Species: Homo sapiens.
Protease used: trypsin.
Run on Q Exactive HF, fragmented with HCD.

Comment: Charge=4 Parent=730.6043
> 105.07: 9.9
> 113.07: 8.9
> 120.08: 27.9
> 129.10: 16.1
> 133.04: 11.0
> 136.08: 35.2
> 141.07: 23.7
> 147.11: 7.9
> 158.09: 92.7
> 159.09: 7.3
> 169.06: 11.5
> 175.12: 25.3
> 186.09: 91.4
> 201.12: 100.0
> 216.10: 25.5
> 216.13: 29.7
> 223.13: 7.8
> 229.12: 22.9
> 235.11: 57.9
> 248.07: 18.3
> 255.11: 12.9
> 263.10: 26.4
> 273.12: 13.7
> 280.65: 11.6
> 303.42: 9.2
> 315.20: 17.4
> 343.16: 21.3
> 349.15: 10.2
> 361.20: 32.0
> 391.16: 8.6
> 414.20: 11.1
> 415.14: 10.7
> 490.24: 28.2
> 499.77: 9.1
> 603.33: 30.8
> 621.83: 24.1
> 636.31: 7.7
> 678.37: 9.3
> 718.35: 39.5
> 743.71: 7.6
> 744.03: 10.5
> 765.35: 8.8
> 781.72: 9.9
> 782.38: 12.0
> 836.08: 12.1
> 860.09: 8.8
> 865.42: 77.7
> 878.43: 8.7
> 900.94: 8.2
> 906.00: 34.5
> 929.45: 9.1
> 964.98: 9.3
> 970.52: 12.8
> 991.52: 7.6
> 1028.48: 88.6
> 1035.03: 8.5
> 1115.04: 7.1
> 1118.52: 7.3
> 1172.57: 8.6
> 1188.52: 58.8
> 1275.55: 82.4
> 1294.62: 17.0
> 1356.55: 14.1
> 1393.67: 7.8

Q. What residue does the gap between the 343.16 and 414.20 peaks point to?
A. Spacing 71.04 -> alanine (A), residue mass 71.04.

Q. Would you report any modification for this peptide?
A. Yes, modified as follows: carbamidomethylation on C7.

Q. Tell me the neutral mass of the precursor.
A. 2918.388 Da [(m/z − 1.00728) × 4].

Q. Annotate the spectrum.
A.
120.08: F immonium
133.04: C(cam) immonium
136.08: Y immonium
158.09: y1-NH3
175.12: y1
201.12: a2
223.13: y3 2+
229.12: b2
280.65: y4 2+
343.16: b3
349.15: int NAY
414.20: b4
499.77: y8 2+
621.83: y10 2+
678.37: y11 2+
743.71: y18 3+
781.72: y19 3+
836.08: y20 3+
906.00: y15 2+
970.52: y16 2+
1035.03: y17 2+
1115.04: y18 2+
1393.67: y23-H2O 2+

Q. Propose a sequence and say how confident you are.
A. DINAYNC(cam)EEPTEKLPFPIIDDRNR
Posterior probability: 99%
Further peaks fit a co-eluting peptide: NASC(cam)YFDIEWR/2 at m/z 730.82, with b2 186.09, b3 273.12, y2 361.20, y3 490.24, y4 603.33, y6 865.42, y7 1028.48, y8 1188.52, y9 1275.55